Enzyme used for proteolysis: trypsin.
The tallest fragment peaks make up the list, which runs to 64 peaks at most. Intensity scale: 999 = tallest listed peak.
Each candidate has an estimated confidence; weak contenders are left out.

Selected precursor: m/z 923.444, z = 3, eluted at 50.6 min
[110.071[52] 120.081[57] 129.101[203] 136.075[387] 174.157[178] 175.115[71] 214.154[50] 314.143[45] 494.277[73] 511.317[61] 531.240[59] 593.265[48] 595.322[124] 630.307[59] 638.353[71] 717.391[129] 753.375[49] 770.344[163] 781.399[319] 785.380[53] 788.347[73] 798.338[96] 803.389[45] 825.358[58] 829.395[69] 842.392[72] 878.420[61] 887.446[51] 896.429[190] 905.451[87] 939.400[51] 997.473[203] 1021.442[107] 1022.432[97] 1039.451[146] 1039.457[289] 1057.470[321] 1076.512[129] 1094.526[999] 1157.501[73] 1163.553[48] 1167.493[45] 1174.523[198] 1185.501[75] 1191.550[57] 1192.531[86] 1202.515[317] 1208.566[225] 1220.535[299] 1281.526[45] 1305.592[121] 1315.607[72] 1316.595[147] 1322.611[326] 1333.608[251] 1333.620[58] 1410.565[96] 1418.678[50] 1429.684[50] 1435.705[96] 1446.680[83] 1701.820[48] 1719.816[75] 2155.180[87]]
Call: QLYGHNENTYLINNPTDWTATFR
Confidence: 0.99
Alternative assignments: n/a
PTMs: none | Chemical formula: C124H178N34O39 | Intensity explained: 63% | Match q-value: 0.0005 | Specificity: one end was not made by the enzyme | Residues whose order the peaks leave open: Q1-E7, N8-T9, A20-R23
Peak labels: 110.071 is H immonium; 120.081 is F immonium; 136.075 is Y immonium; 214.154 is a2; 494.277 is y4; 595.322 is y5; 781.399 is y6; 825.358 is b7-NH3; 829.395 is b14-NH3 2+; 842.392 is b7; 878.420 is y7-H2O; 896.429 is y7; 939.400 is b8-NH3; 997.473 is y8; 1039.457 is b9-H2O; 1057.470 is b9; 1076.512 is y9-H2O; 1094.526 is y9; 1191.550 is y10-NH3; 1202.515 is b10-H2O; 1208.566 is y10; 1220.535 is b10; 1305.592 is y11-NH3; 1315.607 is b11-H2O; 1316.595 is b11-NH3; 1322.611 is y11; 1333.620 is b11; 1418.678 is y12-NH3; 1429.684 is b12-NH3; 1435.705 is y12